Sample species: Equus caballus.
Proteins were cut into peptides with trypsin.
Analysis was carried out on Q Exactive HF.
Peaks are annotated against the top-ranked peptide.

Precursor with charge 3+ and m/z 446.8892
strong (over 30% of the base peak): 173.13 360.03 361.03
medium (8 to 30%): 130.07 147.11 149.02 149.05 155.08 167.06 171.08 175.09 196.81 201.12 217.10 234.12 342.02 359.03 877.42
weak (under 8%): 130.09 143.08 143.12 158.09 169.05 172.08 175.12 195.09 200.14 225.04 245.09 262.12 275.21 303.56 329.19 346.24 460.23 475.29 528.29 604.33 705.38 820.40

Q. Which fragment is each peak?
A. 130.09 y1-17, 147.11 y1, 173.13 a2, 201.12 b2, 275.21 y2, 346.24 y3, 475.29 y4, 604.33 y5, 705.38 y6, 820.40 y7, 877.42 y8

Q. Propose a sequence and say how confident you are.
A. SINFGDTEEAKK 99%

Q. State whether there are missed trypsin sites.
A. 1 skipped, after K11.

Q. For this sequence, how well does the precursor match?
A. A theoretical m/z of 446.8894 puts the error at -0.4 ppm.